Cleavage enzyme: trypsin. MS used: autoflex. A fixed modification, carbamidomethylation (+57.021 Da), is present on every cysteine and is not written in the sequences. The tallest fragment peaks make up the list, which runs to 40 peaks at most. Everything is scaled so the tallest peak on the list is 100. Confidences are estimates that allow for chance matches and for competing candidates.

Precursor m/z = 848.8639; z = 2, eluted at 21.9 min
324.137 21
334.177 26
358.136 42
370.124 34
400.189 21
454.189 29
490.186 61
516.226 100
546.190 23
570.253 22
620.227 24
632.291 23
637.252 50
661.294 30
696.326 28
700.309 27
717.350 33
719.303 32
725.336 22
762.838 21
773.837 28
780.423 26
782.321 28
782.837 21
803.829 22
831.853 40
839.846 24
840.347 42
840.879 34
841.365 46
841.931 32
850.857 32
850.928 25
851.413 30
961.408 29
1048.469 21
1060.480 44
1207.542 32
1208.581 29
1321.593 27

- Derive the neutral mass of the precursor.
  1695.713 Da, found by subtracting 1.00728 from the m/z and multiplying the difference by 2.

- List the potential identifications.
  KEEEPSSSSVFNQND
ID confidence: 0.99

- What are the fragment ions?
  334.177: internal SVF, 358.136: y3-H2O, 490.186: y4, 516.226: b4, 620.227: y5-NH3, 637.252: y5, 661.294: b12 2+, 700.309: b6, 719.303: y6-NH3, 725.336: b13 2+, 773.837: b14-NH3 2+, 839.846: precursor-H2O 2+, 840.347: precursor-NH3 2+, 961.408: b9, 1060.480: b10, 1207.542: b11, 1321.593: b12

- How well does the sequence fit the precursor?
  By calculation the m/z is 848.8685, which means an error of -5.4 ppm.

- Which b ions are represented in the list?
  b4, b6, b9, b10, b11, b12 and b13.

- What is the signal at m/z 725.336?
  m/z 725.336 is assigned as b13 2+, that is, the first 13 residues (KEEEPSSSSVFNQ), charge 2+.